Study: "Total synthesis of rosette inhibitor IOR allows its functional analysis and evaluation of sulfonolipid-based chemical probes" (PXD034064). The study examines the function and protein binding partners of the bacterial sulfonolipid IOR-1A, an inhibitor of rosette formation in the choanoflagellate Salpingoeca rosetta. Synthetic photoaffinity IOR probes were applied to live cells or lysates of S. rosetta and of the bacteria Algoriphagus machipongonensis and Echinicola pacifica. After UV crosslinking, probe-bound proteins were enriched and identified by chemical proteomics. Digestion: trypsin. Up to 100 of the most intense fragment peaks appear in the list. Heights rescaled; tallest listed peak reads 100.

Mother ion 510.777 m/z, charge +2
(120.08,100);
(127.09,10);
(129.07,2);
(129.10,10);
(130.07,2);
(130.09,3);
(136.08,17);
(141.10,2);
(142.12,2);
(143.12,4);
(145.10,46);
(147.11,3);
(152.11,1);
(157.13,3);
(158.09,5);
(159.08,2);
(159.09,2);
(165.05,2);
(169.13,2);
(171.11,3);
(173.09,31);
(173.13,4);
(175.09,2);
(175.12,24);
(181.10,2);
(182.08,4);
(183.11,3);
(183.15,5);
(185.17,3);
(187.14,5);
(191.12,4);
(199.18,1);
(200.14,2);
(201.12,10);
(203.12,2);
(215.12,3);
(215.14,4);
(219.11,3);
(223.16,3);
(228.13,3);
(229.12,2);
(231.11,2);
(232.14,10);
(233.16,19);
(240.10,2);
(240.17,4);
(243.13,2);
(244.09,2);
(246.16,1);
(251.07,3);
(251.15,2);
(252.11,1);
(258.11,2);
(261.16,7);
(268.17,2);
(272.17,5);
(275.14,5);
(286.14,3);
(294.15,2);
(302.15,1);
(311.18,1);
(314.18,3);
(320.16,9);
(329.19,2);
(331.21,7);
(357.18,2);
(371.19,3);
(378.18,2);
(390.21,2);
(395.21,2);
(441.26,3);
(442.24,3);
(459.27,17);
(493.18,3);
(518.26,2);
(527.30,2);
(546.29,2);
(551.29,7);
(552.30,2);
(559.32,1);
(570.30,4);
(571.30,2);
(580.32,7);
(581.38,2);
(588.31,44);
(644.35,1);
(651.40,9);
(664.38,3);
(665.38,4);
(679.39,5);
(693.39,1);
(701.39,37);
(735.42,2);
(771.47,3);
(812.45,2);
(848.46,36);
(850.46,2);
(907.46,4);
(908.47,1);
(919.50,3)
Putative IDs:
* TAFLEQVGR (confidence 99%)
Modifications: none
Matched intensity: 66%
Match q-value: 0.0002
Taxon: Salpingoeca rosetta
Measured neutral mass: 1019.539 Da
Stretches of unproven order: none
Assigned peaks: 120.08 -> imm F, 145.10 -> a2, 588.31 -> y5, 701.39 -> y6, 848.46 -> y7, 173.09 -> b2, 175.12 -> y1, 233.16 -> int FL-CO, 459.27 -> y4, 232.14 -> y2, 320.16 -> b3, 261.16 -> int FL, 331.21 -> y3, 158.09 -> y1-NH3, 570.30 -> y5-H2O, 215.14 -> int LE-CO, 191.12 -> int AF-CO, 371.19 -> int LEQ, 919.50 -> y8, 215.12 -> y2-NH3, 228.13 -> int QV, 442.24 -> y4-NH3, 314.18 -> y3-NH3, 219.11 -> int AF, 258.11 -> int EQ, 243.13 -> int LE, 240.10 -> int EQ-H2O, 518.26 -> int FLEQ, 200.14 -> int QV-CO, 159.09 -> y1-NH3 isotope, 357.18 -> int EQV, 302.15 -> b3-H2O